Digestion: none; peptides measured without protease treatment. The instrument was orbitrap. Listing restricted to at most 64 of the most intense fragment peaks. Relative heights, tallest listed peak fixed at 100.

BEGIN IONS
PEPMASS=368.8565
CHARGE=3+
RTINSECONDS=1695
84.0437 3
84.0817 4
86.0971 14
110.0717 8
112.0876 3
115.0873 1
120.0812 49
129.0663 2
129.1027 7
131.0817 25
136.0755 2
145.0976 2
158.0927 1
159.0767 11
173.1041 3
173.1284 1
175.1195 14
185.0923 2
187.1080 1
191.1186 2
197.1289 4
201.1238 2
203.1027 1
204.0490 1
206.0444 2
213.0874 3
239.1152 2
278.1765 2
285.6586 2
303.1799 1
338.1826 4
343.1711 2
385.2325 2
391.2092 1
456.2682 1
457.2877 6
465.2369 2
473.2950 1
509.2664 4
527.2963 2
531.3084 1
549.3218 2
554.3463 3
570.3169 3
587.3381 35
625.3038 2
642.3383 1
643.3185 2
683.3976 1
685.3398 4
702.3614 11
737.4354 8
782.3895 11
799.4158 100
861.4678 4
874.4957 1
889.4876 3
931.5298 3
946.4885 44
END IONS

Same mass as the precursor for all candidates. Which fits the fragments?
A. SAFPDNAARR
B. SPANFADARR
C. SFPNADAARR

Candidate A, SAFPDNAARR.

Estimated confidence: 99%
Peak identities:
y(7) 799.42
Imm-F 120.08
y(8) 946.49
y(5) 587.34
a(2) 131.08
y(1) 175.12
y(7)-17 782.39
y(6) 702.36
b(2) 159.08
y(6)-17 685.34
y(9)^2 509.27
Imm-R-17 112.09
y(5)-17 570.32
int(PD) 213.09
int(PDNAAR) 625.30
y(5)-17^2 285.66
y(3)-17 385.23
y(8)-17^2 465.24
int(PD-28) 185.09
y(6)-17^2 343.17
y(7)-18^2 391.21
y(1)-17 158.09
y(4) 473.30
y(4)-17 456.27